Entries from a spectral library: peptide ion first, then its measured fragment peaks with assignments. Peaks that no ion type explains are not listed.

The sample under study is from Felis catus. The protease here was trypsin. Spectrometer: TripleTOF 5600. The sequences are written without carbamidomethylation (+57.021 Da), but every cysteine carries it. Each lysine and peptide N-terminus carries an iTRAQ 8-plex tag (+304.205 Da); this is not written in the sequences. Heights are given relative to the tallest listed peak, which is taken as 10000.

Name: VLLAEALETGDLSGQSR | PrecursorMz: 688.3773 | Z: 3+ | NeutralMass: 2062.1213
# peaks
517.362 (I=10000) b2
830.530 (I=8496) b5
404.278 (I=8030) b1
901.566 (I=7780) b6
647.347 (I=6565) y6
819.393 (I=5614) y8
920.445 (I=5124) y9
534.263 (I=4589) y5
1049.496 (I=3114) y10
447.230 (I=2531) y4
762.372 (I=2500) y7
175.119 (I=1910) y1
201.087 (I=1789) int(AE)
1031.468 (I=1785) y10-H2O
305.210 (I=1264) tag ion
701.487 (I=1083) b4
274.104 (I=1078) int(TGD)
262.151 (I=971) y2
602.455 (I=902) a3
630.447 (I=871) b3
102.056 (I=815) imm E
185.128 (I=717) int(LA)
314.173 (I=716) int(LAE)
376.288 (I=708) a1
158.093 (I=680) y1-NH3
How sure: firm